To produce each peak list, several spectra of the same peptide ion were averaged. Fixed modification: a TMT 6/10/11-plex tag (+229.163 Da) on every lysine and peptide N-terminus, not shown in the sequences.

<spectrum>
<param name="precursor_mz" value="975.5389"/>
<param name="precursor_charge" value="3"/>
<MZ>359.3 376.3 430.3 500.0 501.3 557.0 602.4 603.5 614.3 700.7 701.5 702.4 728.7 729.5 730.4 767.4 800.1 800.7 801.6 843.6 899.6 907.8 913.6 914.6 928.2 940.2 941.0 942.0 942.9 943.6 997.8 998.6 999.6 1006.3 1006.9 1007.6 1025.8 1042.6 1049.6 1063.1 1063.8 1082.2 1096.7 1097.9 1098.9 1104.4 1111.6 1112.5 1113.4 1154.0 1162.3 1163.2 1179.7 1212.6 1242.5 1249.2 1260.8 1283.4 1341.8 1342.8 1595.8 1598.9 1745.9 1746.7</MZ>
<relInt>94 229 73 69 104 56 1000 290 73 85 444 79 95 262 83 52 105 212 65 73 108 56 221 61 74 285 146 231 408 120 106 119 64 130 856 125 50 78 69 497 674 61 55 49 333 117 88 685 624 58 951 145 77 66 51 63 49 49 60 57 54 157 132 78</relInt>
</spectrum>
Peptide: EAALDLGVLTEQEFHELVVPEK
Estimated probability: 0.99
Alternative assignments: none close
Modified residues: only the fixed ones | Molecular formula: C127[13C]8H216N28[15N]2O41 | Theoretical neutral mass: 2923.5948 Da | Bond coverage: 18 of 21
Peaks accounted for: b1 = 359.3; y1 = 376.3; b2 = 430.3; b3 = 501.3; y3 = 602.4; y3 isotope = 603.5; b4 = 614.3; y4 = 701.5; y4 isotope = 702.4; y10++ = 728.7; b5 = 729.5; b5 isotope = 730.4; b13++ = 800.1; y5 = 800.7; y5 isotope = 801.6; b7 = 899.6; y13++ = 907.8; y6 = 913.6; y6 isotope = 914.6; b15++ = 942.0; b16-H2O++ = 997.8; b8 = 998.6; b8 isotope = 999.6; b16++ = 1006.9; b17++ = 1063.1; y17++ = 1098.9; b9 = 1111.6; b18++ = 1112.5; b19++ = 1162.3; y8 = 1179.7; b11 = 1341.8; b11 isotope = 1342.8; b13 = 1598.9; b14 = 1745.9

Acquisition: The sample was sourced from Zea mays. Fragmentation method: CID. Fragment tolerance: 0.5 m/z.